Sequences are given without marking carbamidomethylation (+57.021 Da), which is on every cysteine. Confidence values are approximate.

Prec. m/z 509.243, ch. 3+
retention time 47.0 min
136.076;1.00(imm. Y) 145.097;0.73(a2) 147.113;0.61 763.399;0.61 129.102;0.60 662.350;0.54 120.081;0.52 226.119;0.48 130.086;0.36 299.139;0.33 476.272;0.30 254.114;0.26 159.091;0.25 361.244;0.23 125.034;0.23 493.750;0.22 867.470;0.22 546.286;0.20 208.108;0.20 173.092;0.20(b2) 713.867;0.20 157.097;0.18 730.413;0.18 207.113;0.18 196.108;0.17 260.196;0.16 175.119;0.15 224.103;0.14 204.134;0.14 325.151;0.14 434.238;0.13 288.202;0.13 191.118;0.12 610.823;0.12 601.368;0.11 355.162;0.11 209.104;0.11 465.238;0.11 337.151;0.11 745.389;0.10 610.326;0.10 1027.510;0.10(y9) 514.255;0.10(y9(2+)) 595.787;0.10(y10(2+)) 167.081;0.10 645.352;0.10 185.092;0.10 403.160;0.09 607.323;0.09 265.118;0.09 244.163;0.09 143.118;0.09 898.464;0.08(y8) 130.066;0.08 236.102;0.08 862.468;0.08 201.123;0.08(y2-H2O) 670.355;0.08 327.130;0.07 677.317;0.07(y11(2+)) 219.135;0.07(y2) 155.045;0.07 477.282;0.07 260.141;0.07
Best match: TAYYEDADHKLSL (75%)

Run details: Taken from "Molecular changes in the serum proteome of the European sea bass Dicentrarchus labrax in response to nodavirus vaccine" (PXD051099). Material from Dicentrarchus labrax was analysed. Sample conditions: material: blood serum. The sample was digested using trypsin. Measurements were performed with Orbitrap Exploris 480 as the instrument.